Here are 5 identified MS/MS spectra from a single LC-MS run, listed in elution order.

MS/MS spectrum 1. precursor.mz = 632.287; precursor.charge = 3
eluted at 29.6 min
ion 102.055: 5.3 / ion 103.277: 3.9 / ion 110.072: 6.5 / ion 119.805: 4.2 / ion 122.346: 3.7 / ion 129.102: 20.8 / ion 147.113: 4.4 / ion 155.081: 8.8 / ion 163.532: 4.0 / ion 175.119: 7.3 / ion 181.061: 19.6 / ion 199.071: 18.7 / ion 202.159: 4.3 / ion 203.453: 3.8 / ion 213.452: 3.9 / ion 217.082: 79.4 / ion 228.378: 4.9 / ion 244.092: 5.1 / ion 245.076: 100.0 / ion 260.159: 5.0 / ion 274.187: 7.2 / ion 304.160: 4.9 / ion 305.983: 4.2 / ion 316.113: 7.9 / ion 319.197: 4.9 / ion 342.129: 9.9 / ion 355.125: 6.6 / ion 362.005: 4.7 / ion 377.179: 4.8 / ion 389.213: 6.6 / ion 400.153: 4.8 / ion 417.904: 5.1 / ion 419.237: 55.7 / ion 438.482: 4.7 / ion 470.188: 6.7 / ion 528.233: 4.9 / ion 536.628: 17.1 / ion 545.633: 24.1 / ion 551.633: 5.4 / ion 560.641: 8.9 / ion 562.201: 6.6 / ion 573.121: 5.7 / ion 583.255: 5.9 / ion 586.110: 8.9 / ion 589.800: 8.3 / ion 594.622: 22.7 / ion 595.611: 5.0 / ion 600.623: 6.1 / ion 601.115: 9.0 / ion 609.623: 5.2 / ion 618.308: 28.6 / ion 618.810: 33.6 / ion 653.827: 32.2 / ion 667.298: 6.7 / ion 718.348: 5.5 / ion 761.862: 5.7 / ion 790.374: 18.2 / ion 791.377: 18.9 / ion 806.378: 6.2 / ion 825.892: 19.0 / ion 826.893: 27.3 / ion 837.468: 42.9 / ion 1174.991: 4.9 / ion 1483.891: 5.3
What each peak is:
mz,ion
147.11,y1 +K
319.20,y3 +AT
837.47,y8
419.24,y8(2+)
589.80,y11(2+) +PED
618.31,y12(2+) +G
653.83,y13(2+) +A
718.35,y14(2+) +E
761.86,y15(2+) +S
790.37,y16(2+) +G
825.89,y17(2+) +A
245.08,b2 +DE
316.11,b3 +A
129.10,y1-18
355.13,b4-18
217.08,a2
155.08,internal-GP
342.13,internal-PED
102.06,immonium E
110.07,immonium H
618.81,y12(2+)+i
Top candidate: DEAGSEAGPEDPRGAHATK
Reliability: very high, 99%
Runners-up: none
Share of listed intensity explained: 59%; Cleavage: one end was not made by the enzyme

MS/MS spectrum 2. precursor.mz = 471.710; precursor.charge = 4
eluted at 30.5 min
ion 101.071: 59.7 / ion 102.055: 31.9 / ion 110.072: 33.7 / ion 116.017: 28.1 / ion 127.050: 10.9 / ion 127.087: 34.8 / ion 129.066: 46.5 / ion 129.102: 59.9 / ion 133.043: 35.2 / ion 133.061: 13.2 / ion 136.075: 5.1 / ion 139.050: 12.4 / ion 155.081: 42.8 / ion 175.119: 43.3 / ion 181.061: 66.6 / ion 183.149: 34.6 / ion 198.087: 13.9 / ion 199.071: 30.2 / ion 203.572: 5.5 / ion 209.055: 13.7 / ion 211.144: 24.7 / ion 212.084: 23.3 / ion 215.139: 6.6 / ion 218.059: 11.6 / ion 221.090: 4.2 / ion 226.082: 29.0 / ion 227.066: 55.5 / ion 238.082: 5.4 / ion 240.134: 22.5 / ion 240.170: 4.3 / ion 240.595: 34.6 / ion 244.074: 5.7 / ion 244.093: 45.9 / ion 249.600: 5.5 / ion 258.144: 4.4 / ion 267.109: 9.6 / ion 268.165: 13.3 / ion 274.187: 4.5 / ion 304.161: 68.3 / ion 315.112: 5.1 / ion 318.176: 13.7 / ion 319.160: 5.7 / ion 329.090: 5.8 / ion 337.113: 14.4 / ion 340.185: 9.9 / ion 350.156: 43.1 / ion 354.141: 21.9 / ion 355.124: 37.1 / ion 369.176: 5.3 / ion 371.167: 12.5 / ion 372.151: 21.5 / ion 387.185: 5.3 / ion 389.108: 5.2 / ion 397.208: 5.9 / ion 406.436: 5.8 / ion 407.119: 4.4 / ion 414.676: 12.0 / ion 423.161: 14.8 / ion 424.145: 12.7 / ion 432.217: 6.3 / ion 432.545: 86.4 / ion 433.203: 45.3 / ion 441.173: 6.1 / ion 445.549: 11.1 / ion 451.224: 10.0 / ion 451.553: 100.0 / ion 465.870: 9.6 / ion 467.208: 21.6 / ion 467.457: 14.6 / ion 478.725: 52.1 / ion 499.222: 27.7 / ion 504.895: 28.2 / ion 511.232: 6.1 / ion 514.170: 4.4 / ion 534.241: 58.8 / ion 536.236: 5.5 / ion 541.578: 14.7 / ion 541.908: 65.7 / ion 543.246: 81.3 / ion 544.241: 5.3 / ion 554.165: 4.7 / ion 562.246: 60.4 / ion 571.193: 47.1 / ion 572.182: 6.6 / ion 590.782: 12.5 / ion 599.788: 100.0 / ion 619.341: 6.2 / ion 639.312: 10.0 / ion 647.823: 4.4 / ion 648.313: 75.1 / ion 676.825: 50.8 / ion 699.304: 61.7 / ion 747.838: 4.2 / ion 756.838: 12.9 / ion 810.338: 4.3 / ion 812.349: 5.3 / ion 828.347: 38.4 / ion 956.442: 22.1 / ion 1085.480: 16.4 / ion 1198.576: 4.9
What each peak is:
mz,ion
175.12,y1 +R
304.16,y2 +E
433.20,y3 +E
562.25,y4 +E
699.30,y5 +H
350.16,y5(2+)
828.35,y6 +Q[+0.9840]
414.68,y6(2+)
956.44,y7 +K
478.73,y7(2+)
1085.48,y8 +E
543.25,y8(2+)
1198.58,y9 +L
599.79,y9(2+)
648.31,y10(2+) +P
432.55,y10(3+)
676.83,y11(2+) +G
451.55,y11(3+)
756.84,y12(2+) +C[+57.0215]
504.90,y12(3+)
244.09,b2 +QD
372.15,b3 +Q
544.24,y4-18
810.34,y6-18
534.24,y8-18(2+)
590.78,y9-18(2+)
639.31,y10-18(2+)
747.84,y12-18(2+)
812.35,y13-17(2+)
226.08,b2-18
227.07,b2-17
354.14,b3-18
355.12,b3-17
514.17,b4-18
571.19,b5-18
572.18,b5-17
101.07,a1
467.21,precursor-18(4+)
467.46,precursor-17(4+)
127.09,internal-GP-28
155.08,internal-GP
183.15,internal-PL-28
211.14,internal-PL
218.06,internal-C[+57.0215]G
240.13,internal-EK-18
258.14,internal-EK
267.11,internal-Q[+0.9840]H
268.17,internal-GPL
315.11,internal-C[+57.0215]GP
340.19,internal-PLE
369.18,internal-EKQ[+0.9840]-18
387.19,internal-EKQ[+0.9840]
397.21,internal-GPLE
102.06,immonium E
110.07,immonium H
133.04,immonium C(cam)
Top candidate: QDQC[+57.0215]GPLEKQ[+0.9840]HEEER
Reliability: very high, 99%
Runners-up: none
Share of listed intensity explained: 73%

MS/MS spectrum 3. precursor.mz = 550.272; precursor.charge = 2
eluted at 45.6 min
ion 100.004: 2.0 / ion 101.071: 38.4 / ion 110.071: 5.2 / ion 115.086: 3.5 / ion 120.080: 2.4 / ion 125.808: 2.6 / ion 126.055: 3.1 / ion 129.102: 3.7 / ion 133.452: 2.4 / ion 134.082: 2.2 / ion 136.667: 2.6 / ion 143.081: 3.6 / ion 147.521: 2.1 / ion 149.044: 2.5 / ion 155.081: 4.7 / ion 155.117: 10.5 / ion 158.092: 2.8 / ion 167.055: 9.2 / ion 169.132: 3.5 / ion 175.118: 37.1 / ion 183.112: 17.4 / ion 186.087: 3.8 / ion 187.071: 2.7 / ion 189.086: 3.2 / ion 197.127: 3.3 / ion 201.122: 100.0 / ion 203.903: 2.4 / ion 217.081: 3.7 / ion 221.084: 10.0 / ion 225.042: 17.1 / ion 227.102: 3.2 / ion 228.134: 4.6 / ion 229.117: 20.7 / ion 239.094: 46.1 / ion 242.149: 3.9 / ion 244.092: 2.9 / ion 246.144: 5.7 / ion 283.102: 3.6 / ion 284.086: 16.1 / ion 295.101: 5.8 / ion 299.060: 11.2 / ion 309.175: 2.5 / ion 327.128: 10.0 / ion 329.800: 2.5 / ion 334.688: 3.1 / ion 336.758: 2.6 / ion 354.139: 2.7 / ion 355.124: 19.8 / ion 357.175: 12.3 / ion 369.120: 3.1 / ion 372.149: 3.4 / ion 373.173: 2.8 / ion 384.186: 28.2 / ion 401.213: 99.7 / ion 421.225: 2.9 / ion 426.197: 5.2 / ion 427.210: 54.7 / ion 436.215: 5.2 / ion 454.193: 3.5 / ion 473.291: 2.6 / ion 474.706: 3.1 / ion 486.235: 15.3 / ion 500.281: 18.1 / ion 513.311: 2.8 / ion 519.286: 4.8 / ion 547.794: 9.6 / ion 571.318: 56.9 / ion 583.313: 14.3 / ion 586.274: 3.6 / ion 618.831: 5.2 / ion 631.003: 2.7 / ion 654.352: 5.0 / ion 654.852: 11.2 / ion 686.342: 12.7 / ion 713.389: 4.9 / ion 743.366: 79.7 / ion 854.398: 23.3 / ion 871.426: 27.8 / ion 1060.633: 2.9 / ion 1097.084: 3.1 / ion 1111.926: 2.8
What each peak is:
mz,ion
175.12,y1 +R
401.21,y3 +PE
500.28,y4 +V
571.32,y5 +A
686.34,y6 +D
743.37,y7 +G
871.43,y8 +Q
436.22,y8(2+)
229.12,b2 +DL
357.18,b3 +Q
158.09,y1-17
384.19,y3-17
854.40,y8-17
427.21,y8-18(2+)
201.12,a2
169.13,internal-VP-28
186.09,internal-QG
187.07,internal-DA
197.13,internal-VP
227.10,internal-PE
242.15,internal-LQ
244.09,internal-GDA
372.15,internal-QGDA
101.07,immonium Q
Top candidate: DLQGDAVPER
Reliability: very high, 99%
Runners-up: none
Share of listed intensity explained: 64%; Cleavage: one end was not made by the enzyme

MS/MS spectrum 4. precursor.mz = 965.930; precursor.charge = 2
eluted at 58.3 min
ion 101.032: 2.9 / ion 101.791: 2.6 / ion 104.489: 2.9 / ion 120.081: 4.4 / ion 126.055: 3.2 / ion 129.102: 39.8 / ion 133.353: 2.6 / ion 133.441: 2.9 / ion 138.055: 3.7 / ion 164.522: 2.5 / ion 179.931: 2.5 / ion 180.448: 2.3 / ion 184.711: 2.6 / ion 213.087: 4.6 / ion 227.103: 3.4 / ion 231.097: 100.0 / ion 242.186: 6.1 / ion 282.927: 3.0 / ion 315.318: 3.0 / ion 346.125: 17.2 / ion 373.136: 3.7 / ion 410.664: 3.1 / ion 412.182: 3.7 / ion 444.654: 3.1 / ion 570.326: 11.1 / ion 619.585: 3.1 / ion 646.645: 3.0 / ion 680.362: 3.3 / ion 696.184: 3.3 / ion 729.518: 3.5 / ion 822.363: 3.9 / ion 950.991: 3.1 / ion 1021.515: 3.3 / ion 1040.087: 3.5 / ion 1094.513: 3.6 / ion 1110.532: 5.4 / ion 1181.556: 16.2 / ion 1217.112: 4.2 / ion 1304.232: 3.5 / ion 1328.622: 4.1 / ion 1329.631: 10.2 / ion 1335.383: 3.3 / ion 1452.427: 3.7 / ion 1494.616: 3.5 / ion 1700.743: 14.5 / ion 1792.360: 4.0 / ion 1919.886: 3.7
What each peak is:
mz,ion
231.10,y2 +PD
346.13,y3 +D
242.19,b2 +LK
680.36,b6
1110.53,b10
1181.56,b11 +A
1328.62,b12 +F
1700.74,b15 +QED
213.09,y2-18
227.10,internal-PE
373.14,internal-QED
412.18,internal-PDAQ
120.08,immonium F
Top candidate: LKPEPDAQC[+57.0215]AAFQEDPD
Reliability: high, 90%
Runners-up: none
Share of listed intensity explained: 54%; Cleavage: one end was not made by the enzyme

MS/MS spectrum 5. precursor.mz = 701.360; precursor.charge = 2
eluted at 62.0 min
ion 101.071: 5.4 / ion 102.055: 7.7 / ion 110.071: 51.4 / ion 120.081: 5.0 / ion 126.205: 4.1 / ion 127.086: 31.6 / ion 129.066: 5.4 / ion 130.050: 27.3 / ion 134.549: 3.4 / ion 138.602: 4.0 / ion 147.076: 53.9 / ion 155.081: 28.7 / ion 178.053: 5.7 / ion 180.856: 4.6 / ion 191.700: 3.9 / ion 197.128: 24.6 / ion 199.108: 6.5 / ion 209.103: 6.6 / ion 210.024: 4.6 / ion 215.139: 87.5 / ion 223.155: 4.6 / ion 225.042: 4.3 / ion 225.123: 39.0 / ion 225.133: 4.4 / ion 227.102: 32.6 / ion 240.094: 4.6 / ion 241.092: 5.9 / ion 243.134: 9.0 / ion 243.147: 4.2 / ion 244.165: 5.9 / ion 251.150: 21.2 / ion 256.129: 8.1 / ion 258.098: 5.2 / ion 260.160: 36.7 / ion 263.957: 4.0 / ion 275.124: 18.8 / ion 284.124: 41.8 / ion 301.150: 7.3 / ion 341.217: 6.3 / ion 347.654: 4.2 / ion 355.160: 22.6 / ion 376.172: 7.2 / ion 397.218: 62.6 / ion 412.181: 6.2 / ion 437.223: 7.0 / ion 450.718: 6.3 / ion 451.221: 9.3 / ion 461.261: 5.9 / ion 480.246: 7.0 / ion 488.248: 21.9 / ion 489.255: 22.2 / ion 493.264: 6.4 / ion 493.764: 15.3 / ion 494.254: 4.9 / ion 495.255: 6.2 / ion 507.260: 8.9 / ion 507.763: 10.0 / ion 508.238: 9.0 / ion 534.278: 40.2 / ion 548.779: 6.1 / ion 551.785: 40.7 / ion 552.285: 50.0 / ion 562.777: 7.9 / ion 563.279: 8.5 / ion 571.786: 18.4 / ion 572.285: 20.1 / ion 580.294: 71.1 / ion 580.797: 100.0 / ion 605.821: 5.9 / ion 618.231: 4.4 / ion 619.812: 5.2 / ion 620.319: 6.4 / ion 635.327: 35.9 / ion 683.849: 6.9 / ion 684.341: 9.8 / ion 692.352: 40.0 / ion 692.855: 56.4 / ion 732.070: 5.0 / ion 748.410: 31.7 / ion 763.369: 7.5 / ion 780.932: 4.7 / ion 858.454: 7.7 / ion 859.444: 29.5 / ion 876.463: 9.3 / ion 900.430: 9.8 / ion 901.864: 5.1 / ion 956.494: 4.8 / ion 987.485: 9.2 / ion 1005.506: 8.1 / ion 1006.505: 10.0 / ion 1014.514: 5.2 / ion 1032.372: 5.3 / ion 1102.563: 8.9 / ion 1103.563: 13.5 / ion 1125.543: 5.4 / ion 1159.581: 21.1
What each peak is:
mz,ion
147.08,y1 +Q
260.16,y2 +L
397.22,y3 +H
534.28,y4 +H
635.33,y5 +T
748.41,y6 +L
876.46,y7 +Q
1102.56,y9 +PE
551.79,y9(2+)
1159.58,y10 +G
580.29,y10(2+)
243.13,b2 +EL
1005.51,b9
571.79,b10(2+) +H
129.07,y1-18
130.05,y1-17
858.45,y7-18
859.44,y7-17
225.12,b2-18
508.24,b5-18
987.49,b9-18
562.78,b10-18(2+)
619.81,b11-17(2+)
102.06,a1
215.14,a2
692.35,precursor-18(2+)
127.09,internal-GP-28
155.08,internal-GP
199.11,internal-PE-28
223.16,internal-HL-28
227.10,internal-PE
251.15,internal-HL
275.12,internal-HH
284.12,internal-GPE
355.16,internal-PEQ
376.17,internal-THH
412.18,internal-GPEQ
489.26,internal-LTHH
101.07,immonium Q
110.07,immonium H
552.29,y9(2+)+i
563.28,b10-18(2+)+i
572.29,b10(2+)+i
580.80,y10(2+)+i
620.32,b11-17(2+)+i
692.86,precursor-18(2+)+i
1006.51,b9+i
Top candidate: ELGPEQLTHHLQ
Reliability: very high, 99%
Runners-up: none
Share of listed intensity explained: 79%; Cleavage: one end was not made by the enzyme

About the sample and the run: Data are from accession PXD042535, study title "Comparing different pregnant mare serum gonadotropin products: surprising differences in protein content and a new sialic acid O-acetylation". The biological source of the sample is Equus caballus. Conditions of this sample: material: pregnant mare serum gonadotropin product; product: company D. Proteins were digested with trypsin. Instrument of acquisition: Q Exactive.